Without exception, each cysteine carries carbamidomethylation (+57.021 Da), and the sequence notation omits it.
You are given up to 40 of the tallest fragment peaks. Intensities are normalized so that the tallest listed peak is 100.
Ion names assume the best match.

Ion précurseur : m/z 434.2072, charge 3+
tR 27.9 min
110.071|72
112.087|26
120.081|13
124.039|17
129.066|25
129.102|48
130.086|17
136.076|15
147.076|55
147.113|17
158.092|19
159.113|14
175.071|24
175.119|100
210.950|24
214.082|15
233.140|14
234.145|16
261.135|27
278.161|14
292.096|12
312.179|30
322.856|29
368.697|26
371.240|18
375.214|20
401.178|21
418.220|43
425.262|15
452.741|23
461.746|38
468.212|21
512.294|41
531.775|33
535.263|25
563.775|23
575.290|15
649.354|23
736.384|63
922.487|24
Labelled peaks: y1 175.12, y3 425.26, y4 512.29, y5 649.35, y6 736.38, y6^2+ 368.70, y8 922.49, y8^2+ 461.75, y9^2+ 535.26, y10^2+ 563.78, b2 175.07, y1-17 158.09, y8-18^2+ 452.74, y10-64^2+ 531.78, b3-18 214.08, a2 147.08, internal SGM[Oxidation] 292.10, imm(H) 110.07, imm(R-17) 112.09
Candidate: SSGM[Oxidation]SVSHSHIR, firm
Modifications: oxidation on M4
Elemental formula: C51H85N19O19S
Calculated monoisotopic mass: 1299.5990 Da
Precursor error: +0.6 ppm
Measured neutral mass: 1299.600 Da
Cleavage: one end was not made by the enzyme
Residues whose order the peaks leave open: S5-V6, H10-I11

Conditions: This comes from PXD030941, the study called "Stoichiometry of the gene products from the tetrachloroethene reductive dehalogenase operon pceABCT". The sample was obtained from Dehalobacter restrictus. Peptides were generated by digestion with trypsin. Spectra were acquired by HCD fragmentation; the instrument was Orbitrap Exploris 480.